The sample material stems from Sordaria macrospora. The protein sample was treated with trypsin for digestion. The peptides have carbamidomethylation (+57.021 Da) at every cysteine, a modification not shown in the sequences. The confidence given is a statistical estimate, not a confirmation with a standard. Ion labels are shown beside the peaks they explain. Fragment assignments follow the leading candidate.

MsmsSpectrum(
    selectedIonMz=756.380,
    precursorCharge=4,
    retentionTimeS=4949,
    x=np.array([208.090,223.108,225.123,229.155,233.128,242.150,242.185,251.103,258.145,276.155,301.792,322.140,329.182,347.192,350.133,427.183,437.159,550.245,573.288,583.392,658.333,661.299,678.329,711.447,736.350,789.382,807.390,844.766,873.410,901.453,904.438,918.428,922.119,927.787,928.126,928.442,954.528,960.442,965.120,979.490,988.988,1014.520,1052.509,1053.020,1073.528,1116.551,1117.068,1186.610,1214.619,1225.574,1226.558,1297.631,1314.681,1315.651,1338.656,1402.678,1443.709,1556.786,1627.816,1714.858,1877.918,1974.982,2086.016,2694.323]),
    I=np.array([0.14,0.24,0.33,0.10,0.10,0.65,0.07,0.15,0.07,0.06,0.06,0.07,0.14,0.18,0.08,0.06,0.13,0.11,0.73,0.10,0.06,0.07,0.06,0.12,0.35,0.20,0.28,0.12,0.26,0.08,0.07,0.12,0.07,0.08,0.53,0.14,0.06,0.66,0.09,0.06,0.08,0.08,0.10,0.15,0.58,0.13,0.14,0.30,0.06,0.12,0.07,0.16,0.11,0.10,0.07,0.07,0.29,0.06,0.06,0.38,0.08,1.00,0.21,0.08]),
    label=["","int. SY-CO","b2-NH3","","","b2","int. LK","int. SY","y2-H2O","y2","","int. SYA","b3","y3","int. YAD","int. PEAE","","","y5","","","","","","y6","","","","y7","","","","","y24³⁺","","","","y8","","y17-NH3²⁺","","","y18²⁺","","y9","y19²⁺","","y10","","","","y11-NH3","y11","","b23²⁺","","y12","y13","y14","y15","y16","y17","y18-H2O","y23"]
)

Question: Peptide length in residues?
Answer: Peptide length = 26 residues.

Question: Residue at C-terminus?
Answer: That is lysine (K).

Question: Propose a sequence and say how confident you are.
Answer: LQSYADLKEPYSAIEQILSHYPEAEK
How sure: confident
Further peaks fit a co-eluting peptide: TGIMVHYVIEAVDQGAPVLVR (3+), giving y5 583.39, y7 711.45, b8 901.45, y9 954.53, b11 1214.62